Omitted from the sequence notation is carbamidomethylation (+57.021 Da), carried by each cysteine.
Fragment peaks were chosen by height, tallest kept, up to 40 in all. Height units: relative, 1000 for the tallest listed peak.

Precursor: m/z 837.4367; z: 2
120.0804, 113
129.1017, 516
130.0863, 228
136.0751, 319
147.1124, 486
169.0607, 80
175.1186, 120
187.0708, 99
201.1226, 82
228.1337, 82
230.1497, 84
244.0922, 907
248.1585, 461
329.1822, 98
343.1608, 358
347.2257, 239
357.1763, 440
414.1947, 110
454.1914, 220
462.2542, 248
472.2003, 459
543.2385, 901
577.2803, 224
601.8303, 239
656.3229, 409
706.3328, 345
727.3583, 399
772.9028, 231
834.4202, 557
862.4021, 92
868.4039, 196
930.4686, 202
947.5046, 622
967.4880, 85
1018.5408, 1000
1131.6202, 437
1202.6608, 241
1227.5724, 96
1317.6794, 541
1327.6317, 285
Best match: [+42.0106]-SGGLDALALKEDDVTK 99%
Modified residues: acetylation on the N-terminus | Calculated monoisotopic mass: 1672.8519 Da | Precursor mass error: +4.1 ppm | Backbone bonds with an ion: 15 of 15 | Neutral mass: 1672.859 Da | Order not fixed by the main ion series: none
Annotated peaks:
y1-H2O: 129.1017
y1-NH3: 130.0863
y1: 147.1124
b2-H2O: 169.0607
b2: 187.0708
int VT: 201.1226
int GGL: 228.1337
y2-H2O: 230.1497
b3: 244.0922
y2: 248.1585
a4: 329.1822
int GGLD: 343.1608
y3: 347.2257
b4: 357.1763
b5-H2O: 454.1914
y4: 462.2542
b5: 472.2003
b6: 543.2385
y5: 577.2803
y11²⁺: 601.8303
b7: 656.3229
y6: 706.3328
b8: 727.3583
y15²⁺: 772.9028
y7: 834.4202
y8-NH3: 930.4686
y8: 947.5046
y9: 1018.5408
y10: 1131.6202
y11: 1202.6608
y12: 1317.6794
b13: 1327.6317

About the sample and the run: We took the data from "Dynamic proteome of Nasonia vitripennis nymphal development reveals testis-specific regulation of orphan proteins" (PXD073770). Biological source: Nasonia vitripennis. The peptides result from digestion with trypsin. The data come from Q Exactive HF.